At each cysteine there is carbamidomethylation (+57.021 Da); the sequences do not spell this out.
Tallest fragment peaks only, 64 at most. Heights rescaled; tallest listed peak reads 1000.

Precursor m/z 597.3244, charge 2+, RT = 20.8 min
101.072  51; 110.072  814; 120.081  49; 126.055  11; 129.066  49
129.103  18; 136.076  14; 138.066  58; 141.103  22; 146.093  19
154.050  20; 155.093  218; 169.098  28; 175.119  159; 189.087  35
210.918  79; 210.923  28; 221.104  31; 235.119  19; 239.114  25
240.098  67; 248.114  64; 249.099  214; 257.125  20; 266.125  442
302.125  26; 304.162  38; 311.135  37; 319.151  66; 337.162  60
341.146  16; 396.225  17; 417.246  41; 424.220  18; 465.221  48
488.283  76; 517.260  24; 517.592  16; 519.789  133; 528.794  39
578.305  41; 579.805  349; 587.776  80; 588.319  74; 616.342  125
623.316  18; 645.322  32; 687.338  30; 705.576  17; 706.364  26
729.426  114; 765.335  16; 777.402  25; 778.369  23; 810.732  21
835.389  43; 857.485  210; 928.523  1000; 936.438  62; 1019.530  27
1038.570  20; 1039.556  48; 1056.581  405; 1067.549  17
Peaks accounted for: [(175.119, "y1 +R"), (304.162, "y2 +E"), (417.246, "y3 +L"), (488.283, "y4 +A"), (616.342, "y5 +Q"), (729.426, "y6 +L"), (857.485, "y7 +Q"), (928.523, "y8 +A"), (1056.581, "y9 +Q"), (528.794, "y9++"), (266.125, "b2 +HQ"), (337.162, "b3 +A"), (465.221, "b4 +Q"), (578.305, "b5 +L"), (706.364, "b6 +Q"), (777.402, "b7 +A"), (1019.530, "b9 +LE"), (1038.570, "y9-H2O"), (1039.556, "y9-NH3"), (519.789, "y9-H2O++"), (248.114, "b2-H2O"), (249.099, "b2-NH3"), (319.151, "b3-H2O"), (588.319, "precursor-H2O++"), (101.072, "Imm-Q"), (110.072, "Imm-H")]
Best match: HQAQLQALER (prob. 0.99)
Modified residues: none | Calculated monoisotopic mass: 1192.6313 Da | Cleavages seen: 9 of 9 | From protein: THAP domain-containing protein 8 (THAP8, Q8NA92) | Location: 194-203 | Neutral mass: 1192.634 Da

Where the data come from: Derived from Homo sapiens. Conditions of this sample: strain: U2OS; material: cells; method: Q Exactive HF; fraction: F3. Protease: trypsin. The data were collected using HCD fragmentation.